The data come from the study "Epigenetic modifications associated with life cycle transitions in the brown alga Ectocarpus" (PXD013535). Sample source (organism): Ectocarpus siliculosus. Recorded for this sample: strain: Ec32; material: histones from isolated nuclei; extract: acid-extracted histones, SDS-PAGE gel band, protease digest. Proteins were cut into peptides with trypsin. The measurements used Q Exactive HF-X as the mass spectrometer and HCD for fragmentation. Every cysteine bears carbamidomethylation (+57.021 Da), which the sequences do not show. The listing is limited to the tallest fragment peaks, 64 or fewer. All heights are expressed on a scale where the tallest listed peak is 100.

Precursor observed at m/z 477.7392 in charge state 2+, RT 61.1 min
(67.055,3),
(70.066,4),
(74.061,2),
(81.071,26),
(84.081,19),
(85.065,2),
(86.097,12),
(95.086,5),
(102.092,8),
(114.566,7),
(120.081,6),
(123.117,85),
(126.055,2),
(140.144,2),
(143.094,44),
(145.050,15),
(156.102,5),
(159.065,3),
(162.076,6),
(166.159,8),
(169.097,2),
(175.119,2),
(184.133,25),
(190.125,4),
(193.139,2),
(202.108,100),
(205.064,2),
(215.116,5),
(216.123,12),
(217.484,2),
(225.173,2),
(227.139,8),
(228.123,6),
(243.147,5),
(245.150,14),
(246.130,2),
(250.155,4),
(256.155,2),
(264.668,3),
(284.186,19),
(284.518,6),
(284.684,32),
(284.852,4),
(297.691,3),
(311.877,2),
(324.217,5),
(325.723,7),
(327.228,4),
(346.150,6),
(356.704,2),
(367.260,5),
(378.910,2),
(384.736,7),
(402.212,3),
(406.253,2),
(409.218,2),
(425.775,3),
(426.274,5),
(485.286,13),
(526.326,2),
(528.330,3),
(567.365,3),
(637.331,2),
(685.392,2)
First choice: M(ox)GLLDSFR, 0.90
Modified residues: oxidation on M1
Error: -0.2 ppm
Matched intensity: 4%
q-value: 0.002
Taxon: Ectocarpus siliculosus
Order taken from the database: M1-G2, L4-D5, S6-F7
Assigned peaks:
86.097 → Imm-L/I
120.081 → Imm-F
637.331 → y5
205.064 → b2
175.119 → y1
409.218 → y3